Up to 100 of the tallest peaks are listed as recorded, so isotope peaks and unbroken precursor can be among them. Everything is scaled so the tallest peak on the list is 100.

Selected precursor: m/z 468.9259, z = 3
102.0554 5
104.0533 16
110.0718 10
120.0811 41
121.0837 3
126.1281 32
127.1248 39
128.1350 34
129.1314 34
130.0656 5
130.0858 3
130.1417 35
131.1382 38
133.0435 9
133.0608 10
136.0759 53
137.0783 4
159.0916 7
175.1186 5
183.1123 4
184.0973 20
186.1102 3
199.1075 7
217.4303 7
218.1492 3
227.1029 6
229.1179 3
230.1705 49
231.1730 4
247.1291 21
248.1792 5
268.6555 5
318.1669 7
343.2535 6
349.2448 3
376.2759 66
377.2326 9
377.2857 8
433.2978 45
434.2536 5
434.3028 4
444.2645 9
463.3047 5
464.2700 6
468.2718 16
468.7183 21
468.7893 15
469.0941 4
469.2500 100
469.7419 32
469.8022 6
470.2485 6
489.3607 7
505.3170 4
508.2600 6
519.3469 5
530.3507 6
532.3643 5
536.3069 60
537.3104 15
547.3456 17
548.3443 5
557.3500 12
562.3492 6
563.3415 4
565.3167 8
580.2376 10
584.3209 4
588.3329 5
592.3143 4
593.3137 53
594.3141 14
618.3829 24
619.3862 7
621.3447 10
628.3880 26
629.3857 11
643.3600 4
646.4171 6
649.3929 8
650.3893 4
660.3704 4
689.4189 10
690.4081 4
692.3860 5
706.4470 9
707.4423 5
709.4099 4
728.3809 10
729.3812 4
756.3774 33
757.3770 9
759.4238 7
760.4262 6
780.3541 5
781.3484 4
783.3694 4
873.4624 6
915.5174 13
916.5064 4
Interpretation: [TMT6plex]-FSEYLC[Carbamidomethyl]K[TMT6plex]
Certainty: confident, 99%
Modifications: a TMT 6/10/11-plex tag on the N-terminus, carbamidomethylation on C6 and a TMT 6/10/11-plex tag on K7; Chemical formula: C59[13C]8H103N11[15N]2O17S; Monoisotopic mass: 1403.7525 Da; Precursor mass error: +2.4 ppm; Explained intensity: 49%; Cleavages seen: 5 of 6; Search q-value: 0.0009; Source protein: Conserved oligomeric Golgi complex subunit 4 (Cog4, A6IZ72); Residues: 235-241; Order taken from the database: F1-S2
Marked peaks:
mz,ion
102.0554,immonium E
120.0811,immonium F
121.0837,immonium F isotope
126.1281,reporter ion
127.1248,reporter ion
128.1350,reporter ion
129.1314,reporter ion
130.1417,reporter ion
131.1382,reporter ion
133.0435,immonium C(cam)
136.0759,immonium Y
137.0783,immonium Y isotope
230.1705,intact tag
231.1730,intact tag isotope
268.6555,y2²⁺
349.2448,a1
376.2759,y1
464.2700,b2
536.3069,y2
537.3104,y2 isotope
565.3167,a3
593.3137,b3
594.3141,b3 isotope
649.3929,y3
728.3809,a4
729.3812,a4 isotope
756.3774,b4
757.3770,b4 isotope

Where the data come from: Derived from Rattus norvegicus. Sample details: material: adenohypophysis; multiplexed conditions: negative control and GnRH (gonadorelin) treated. The enzyme used for digestion was trypsin. Fragmentation was carried out by HCD, with Q Exactive HF as the instrument.